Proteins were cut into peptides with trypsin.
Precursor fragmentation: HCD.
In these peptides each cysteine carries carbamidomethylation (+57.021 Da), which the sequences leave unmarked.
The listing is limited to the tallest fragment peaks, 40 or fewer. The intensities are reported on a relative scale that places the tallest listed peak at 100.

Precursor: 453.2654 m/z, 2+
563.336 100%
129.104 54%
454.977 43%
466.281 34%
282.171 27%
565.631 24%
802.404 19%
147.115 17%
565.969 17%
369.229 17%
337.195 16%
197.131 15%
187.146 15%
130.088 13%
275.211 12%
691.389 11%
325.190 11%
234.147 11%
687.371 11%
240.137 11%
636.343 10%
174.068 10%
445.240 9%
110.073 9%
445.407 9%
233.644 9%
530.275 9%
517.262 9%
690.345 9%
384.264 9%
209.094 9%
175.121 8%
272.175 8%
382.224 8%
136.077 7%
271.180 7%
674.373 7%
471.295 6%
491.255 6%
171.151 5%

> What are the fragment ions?
y1 +R	175.12
y2 +P	272.18
y3 +P	369.23
y4 +P	466.28
y4^2	233.64
y5 +P	563.34
y5^2	282.17
y6 +Q	691.39
y6-17	674.37
b2-18	197.13
b3-18	325.19
a2	187.15

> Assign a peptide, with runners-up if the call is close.
LTQPPPPR
Estimated confidence: 99%

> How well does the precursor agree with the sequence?
The theoretical m/z is 453.2638, which gives an error of +3.5 ppm.

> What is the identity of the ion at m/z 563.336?
The peak at m/z 563.336 belongs to y5, i.e. the last 5 residues (PPPPR), charge 1+.